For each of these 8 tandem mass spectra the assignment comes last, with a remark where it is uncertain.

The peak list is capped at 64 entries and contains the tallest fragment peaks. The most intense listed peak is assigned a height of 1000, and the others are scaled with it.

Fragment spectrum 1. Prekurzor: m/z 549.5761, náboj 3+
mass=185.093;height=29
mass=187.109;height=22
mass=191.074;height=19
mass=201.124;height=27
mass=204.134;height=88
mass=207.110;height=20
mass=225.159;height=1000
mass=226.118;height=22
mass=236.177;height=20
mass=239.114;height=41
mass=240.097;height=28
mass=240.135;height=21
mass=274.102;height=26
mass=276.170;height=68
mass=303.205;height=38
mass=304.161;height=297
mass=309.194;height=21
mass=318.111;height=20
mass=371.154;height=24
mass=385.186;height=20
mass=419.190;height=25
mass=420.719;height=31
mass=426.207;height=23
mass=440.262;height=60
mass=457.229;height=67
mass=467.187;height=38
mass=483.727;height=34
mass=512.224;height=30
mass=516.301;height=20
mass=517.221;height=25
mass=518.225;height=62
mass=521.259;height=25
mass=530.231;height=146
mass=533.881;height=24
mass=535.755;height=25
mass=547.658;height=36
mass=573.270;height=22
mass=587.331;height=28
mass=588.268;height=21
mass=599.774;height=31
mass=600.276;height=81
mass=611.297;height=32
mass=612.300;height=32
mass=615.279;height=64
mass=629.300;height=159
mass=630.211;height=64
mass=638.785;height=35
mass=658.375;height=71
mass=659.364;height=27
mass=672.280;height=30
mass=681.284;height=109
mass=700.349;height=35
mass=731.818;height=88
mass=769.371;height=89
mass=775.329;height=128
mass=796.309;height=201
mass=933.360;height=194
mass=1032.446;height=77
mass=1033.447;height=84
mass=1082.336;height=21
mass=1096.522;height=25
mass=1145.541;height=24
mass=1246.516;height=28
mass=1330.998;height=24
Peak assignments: {"y_2 +ER": 304.161, "y_3 +D": 419.190, "y_5 +FD": 681.284, "y_6 +D": 796.309, "y_7 +H": 933.360, "y_7++": 467.187, "y_8 +V": 1032.446, "y_9 +L": 1145.541, "y_9++": 573.270, "y_10++ +M": 638.785, "y_12++ +AD": 731.818, "y_13++ +S": 775.329, "y_13+++": 517.221, "b_2 +PS": 185.093, "b_4 +AD": 371.154, "b_6 +ML": 615.279, "b_8++ +VH": 426.207, "b_9++ +D": 483.727, "b_12++ +FDD": 672.280, "int. SAD": 274.102, "int. ADM": 318.111, "y_8 iso1": 1033.447}
Leading candidate: PSADMLVHDFDDER [very strong, 99%]
Mass error: +1.4 ppm; Protein: Mesoderm induction early response protein 1 (MIER1, Q8N108); Protein positions: 24-37

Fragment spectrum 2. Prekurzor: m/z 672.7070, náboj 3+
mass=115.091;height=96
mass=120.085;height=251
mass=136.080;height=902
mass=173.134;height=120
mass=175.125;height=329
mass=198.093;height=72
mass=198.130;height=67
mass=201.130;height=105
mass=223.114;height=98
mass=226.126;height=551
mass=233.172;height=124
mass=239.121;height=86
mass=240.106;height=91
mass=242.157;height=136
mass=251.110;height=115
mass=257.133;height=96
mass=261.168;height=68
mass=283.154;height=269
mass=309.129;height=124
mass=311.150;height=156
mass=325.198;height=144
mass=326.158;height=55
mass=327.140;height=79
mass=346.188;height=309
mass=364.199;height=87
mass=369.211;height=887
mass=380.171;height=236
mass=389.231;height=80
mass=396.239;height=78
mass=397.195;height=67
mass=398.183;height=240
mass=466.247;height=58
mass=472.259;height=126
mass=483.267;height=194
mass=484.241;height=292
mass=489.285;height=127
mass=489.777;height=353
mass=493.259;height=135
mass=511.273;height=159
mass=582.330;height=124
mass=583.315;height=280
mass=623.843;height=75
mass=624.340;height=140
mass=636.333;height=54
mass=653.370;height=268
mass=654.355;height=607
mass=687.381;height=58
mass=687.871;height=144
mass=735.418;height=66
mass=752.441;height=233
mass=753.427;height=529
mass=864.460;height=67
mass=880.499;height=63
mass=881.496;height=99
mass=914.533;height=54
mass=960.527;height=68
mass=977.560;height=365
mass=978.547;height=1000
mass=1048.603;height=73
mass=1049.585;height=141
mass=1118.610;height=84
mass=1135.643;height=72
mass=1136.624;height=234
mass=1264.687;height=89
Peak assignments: {"b_10": 1264.687, "y_6-NH3": 636.333, "b_10-H2O++": 623.843, "b_10-NH3++": 624.340}
Leading candidate: RRRRQQSAPQVAVNGHR [weak, 60%]

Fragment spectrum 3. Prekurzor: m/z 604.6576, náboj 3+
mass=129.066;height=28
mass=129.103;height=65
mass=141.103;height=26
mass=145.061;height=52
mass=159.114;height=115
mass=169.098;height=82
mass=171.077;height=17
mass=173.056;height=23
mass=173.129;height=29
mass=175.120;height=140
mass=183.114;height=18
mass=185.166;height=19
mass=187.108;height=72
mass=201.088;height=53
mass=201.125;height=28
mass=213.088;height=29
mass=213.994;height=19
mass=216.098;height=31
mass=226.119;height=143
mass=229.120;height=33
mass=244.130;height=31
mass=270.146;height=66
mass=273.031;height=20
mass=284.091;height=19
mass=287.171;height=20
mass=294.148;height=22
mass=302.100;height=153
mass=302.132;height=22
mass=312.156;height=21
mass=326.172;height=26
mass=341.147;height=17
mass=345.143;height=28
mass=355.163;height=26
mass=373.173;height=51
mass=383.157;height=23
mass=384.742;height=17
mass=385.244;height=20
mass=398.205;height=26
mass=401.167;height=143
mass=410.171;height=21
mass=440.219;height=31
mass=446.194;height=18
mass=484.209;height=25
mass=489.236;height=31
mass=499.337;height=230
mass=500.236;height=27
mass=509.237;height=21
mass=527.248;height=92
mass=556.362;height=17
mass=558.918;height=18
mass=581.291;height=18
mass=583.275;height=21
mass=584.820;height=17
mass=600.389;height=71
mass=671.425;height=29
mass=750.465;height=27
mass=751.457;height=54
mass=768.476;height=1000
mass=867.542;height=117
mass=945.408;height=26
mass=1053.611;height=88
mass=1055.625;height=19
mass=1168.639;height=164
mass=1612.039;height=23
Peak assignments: {"y_1 +R": 175.120, "y_4 +PVK": 499.337, "y_5 +T": 600.389, "y_6 +A": 671.425, "y_7 +P": 768.476, "y_7++": 384.742, "y_8 +V": 867.542, "y_10 +GE": 1053.611, "y_11 +N[Deamidated]": 1168.639, "y_11++": 584.820, "b_2 +VS": 187.108, "b_3 +G": 244.130, "b_10": 945.408, "y_7-H2O": 750.465, "y_7-NH3": 751.457, "b_2-H2O": 169.098, "b_3-H2O": 226.119, "b_6-H2O": 527.248, "a_2": 159.114, "int. GA": 129.066, "int. SG": 145.061, "int. N[Deamidated]G": 173.056, "int. TV-CO": 173.129, "int. TV-H2O": 183.114, "int. AE": 201.088, "int. TV": 201.125, "int. SGA": 216.098, "int. EV": 229.120, "int. PAT": 270.146, "int. N[Deamidated]GE-H2O": 284.091, "int. N[Deamidated]GE": 302.100, "int. EVP": 326.172, "int. SGAE": 345.143, "int. TVN[Deamidated]G": 373.173, "int. VN[Deamidated]GE": 401.167}
Leading candidate: VSGAETVN[Deamidated]GEVPATPVKR [very strong, 98%]
Mass error: +4.7 ppm; Protein: RELT-like protein 1 (RELL1, Q8IUW5); Protein positions: 248-265

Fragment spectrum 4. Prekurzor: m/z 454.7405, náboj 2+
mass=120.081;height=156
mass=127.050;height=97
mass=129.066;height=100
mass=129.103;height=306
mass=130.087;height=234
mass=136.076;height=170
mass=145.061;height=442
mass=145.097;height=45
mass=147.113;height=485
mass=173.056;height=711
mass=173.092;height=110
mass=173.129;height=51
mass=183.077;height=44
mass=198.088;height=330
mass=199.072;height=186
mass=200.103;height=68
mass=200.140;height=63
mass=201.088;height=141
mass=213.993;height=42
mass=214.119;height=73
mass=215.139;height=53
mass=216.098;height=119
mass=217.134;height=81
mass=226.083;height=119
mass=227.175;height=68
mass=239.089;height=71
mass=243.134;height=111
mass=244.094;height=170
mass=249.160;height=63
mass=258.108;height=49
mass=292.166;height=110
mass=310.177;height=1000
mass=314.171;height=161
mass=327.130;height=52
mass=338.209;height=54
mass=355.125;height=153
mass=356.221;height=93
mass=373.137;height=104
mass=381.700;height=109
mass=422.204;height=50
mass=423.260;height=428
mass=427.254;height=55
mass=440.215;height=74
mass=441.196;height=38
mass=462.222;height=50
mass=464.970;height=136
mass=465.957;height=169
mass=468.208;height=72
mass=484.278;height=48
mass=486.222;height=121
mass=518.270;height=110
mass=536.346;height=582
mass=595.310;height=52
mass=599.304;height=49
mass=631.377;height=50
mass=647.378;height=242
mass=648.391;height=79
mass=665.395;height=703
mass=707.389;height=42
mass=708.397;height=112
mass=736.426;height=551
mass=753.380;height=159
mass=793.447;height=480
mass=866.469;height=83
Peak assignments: {"y_1 +K": 147.113, "y_2 +Y": 310.177, "y_3 +L": 423.260, "y_4 +L": 536.346, "y_5 +E": 665.395, "y_6 +A": 736.426, "y_7 +G": 793.447, "b_2 +N[Deamidated]G": 173.056, "b_3 +A": 244.094, "b_4 +E": 373.137, "b_5 +L": 486.222, "b_6 +L": 599.304, "y_1-H2O": 129.103, "y_1-NH3": 130.087, "y_2-H2O": 292.166, "y_5-H2O": 647.378, "b_3-H2O": 226.083, "b_4-H2O": 355.125, "b_5-H2O": 468.208, "a_2": 145.061, "a_3": 216.098, "int. GA": 129.066, "int. AE-CO": 173.092, "int. AE-H2O": 183.077, "int. AE": 201.088, "int. EL-CO": 215.139, "int. LL": 227.175, "int. EL": 243.134, "int. GAE": 258.108, "int. AEL": 314.171, "int. ELL-H2O": 338.209, "int. ELL": 356.221, "int. AELL": 427.254, "Y immonium": 136.076}
Leading candidate: N[Deamidated]GAELLYK [very strong, 99%]
Mass error: +1.5 ppm; Protein: Receptor expression-enhancing protein 5 (REEP5, Q00765); Protein positions: 131-138

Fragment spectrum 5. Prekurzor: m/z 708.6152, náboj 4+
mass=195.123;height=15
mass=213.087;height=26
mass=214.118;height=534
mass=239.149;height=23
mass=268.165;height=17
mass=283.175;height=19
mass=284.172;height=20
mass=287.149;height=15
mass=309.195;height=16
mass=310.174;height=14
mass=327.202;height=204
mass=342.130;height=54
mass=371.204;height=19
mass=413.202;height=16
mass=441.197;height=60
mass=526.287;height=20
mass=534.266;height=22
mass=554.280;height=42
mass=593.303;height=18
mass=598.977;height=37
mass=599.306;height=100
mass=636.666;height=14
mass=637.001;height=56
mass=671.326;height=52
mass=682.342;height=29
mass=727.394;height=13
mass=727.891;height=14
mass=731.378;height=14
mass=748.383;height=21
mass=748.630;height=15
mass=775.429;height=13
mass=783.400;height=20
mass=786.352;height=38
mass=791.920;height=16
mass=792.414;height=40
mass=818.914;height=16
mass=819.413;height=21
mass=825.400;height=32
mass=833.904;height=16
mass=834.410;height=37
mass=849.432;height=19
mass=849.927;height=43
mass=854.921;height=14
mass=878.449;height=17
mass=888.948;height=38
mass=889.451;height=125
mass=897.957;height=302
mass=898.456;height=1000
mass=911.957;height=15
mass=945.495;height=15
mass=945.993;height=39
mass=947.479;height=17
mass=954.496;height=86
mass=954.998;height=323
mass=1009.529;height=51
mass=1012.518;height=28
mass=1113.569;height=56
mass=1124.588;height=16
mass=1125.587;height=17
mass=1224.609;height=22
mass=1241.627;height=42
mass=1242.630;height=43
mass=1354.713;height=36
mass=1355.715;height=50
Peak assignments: {"y_2 +HK": 284.172, "y_3 +S": 371.204, "y_4 +Y": 534.266, "y_5 +H": 671.326, "y_6 +D": 786.352, "y_8 +LL": 1012.518, "y_9 +T": 1113.569, "y_10 +Q": 1241.627, "y_11 +L": 1354.713, "y_12++ +V": 727.394, "y_13++ +E": 791.920, "y_14++ +D": 849.432, "y_15++ +P": 897.957, "y_15+++": 598.977, "y_16++ +I": 954.496, "y_16+++": 636.666, "y_19++ +KN[Deamidated]V": 1125.587, "y_10-NH3": 1224.609, "y_13-NH3++": 783.400, "y_15-H2O++": 888.948, "y_15-NH3++": 889.451, "y_16-H2O++": 945.495, "y_16-NH3++": 945.993, "y_21-H2O++": 1242.630, "int. PDE": 342.130, "int. PDEV": 441.197, "int. PDEVL": 554.280, "int. PDEVLQ": 682.342, "y_12++ iso1": 727.891, "y_11 iso1": 1355.715}
Leading candidate: KSNHDKN[Deamidated]VIPDEVLQTLLDHYSHK [moderate, 65%]; KSN[Deamidated]HDKNVIPDEVLQTLLDHYSHK [very weak, 30%]
These differ only in where the modification sits.
Protein: Zinc finger protein 148 (ZNF148, Q9UQR1); Protein positions: 528-551

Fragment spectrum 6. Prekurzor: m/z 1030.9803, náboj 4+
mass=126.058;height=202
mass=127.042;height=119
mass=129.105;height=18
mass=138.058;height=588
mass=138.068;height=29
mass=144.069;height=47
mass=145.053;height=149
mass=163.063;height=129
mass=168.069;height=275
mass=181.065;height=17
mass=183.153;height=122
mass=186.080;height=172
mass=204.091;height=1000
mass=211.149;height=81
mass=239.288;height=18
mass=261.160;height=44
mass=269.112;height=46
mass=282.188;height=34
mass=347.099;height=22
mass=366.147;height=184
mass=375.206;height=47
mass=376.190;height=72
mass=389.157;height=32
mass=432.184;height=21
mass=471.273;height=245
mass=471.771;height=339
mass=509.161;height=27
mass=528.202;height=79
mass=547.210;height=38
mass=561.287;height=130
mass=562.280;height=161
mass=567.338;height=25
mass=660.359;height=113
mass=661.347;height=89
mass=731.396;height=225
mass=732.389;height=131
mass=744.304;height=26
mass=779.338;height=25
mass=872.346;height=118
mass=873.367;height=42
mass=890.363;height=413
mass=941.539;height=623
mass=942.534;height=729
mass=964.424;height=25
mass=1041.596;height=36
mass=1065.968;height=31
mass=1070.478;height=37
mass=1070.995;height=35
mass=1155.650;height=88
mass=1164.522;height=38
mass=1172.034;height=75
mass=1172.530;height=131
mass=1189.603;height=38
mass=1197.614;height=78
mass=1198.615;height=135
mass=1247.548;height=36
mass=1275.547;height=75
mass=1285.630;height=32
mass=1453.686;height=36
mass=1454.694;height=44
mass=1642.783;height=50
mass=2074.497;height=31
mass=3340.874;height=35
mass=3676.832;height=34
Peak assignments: {"y_3 +GGK": 261.160, "y_4 +N": 375.206, "y_5 +W": 561.287, "y_6 +V": 660.359, "y_7 +A": 731.396, "y_9 +PI": 941.539, "y_9++": 471.273, "y_1-H2O": 129.105, "y_9 iso1": 942.534}
Leading candidate: DWGSPVQNRMHYDQSQPPYYNVTAMN[Deamidated]VPIAVWNGGK [very weak, 30%]; DWGSPVQN[Deamidated]RMHYDQSQPPYYNVTAMNVPIAVWNGGK [very weak, 5%]
These differ only in where the modification sits.

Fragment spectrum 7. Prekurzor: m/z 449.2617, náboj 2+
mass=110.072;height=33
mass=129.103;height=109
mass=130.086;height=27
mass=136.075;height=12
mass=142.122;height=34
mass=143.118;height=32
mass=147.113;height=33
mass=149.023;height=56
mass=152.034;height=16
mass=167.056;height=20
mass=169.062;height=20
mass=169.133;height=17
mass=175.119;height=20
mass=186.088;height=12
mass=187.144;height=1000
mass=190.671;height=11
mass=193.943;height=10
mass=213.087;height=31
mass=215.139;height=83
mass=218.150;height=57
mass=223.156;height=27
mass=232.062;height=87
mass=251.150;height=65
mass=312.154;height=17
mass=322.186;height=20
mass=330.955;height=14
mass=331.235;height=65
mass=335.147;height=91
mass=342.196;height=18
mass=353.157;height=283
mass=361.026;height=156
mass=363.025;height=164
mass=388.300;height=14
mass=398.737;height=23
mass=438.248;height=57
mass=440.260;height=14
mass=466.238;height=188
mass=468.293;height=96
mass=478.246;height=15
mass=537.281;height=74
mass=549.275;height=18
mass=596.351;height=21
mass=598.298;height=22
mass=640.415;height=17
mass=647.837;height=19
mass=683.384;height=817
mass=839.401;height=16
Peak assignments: {"y_1 +K": 147.113, "y_2 +A": 218.150, "y_3 +I": 331.235, "y_4 +H": 468.293, "y_5 +Q": 596.351, "y_6 +S": 683.384, "y_6++": 342.196, "y_7++ +I": 398.737, "b_2 +TI": 215.139, "y_1-H2O": 129.103, "y_1-NH3": 130.086, "b_5-H2O": 549.275, "a_2": 187.144, "parent-H2O++": 440.260, "int. HI-CO": 223.156, "int. HI": 251.150, "int. HIA": 322.186, "int. SQH-H2O": 335.147, "int. SQH": 353.157, "int. ISQH": 466.238, "H immonium": 110.072}
Leading candidate: TISQHIAK [very strong, 99%]
Mass error: +1.0 ppm; Protein: Globoside alpha-1,3-N-acetylgalactosaminyltransferase 1 (GBGT1, Q8N5D6); Protein positions: 186-193

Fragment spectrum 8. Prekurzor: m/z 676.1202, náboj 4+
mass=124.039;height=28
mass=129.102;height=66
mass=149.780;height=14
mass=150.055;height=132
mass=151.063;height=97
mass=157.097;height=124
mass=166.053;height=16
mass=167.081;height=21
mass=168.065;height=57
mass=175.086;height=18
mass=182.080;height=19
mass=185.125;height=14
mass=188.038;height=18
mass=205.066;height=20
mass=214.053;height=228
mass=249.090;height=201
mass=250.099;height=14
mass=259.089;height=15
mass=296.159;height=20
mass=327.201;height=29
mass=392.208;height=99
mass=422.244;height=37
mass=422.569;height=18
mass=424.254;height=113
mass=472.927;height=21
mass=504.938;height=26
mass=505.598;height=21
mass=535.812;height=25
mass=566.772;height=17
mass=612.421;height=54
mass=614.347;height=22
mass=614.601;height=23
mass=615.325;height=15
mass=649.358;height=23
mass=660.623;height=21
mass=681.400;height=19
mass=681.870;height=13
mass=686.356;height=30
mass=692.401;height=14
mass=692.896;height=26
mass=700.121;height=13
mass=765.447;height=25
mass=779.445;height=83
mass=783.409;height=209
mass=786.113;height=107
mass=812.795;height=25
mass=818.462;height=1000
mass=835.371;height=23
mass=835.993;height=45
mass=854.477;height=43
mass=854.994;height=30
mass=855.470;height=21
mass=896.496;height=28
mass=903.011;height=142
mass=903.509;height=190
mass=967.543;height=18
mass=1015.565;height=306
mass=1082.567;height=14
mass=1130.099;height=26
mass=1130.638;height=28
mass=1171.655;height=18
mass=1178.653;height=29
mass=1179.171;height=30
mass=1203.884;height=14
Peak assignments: {"y_6": 615.325, "y_7 +A": 686.356, "y_8 +P": 783.409, "y_8++": 392.208, "y_9 +L": 896.496, "y_17++": 854.477, "y_18++ +P": 903.011, "y_20++ +PQ": 1015.565, "y_23++ +PTK": 1178.653, "y_23+++": 786.113, "y_24+++ +P": 818.462, "b_2 +TM[Oxidation]": 249.090, "b_14+++": 504.938, "y_12-H2O": 1171.655, "int. PPT": 296.159, "int. PTK": 327.201, "int. PPTK": 424.254, "y_18++ iso1": 903.509}
Leading candidate: TM[Oxidation]PPTKPQPPARPPPPVLPANRAPSA [strong, 90%]
Mass error: -0.6 ppm; Protein: Programmed cell death 6-interacting protein (PDCD6IP, Q8WUM4); Protein positions: 746-771

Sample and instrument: Taxon: Homo sapiens. The fragmentation method was HCD.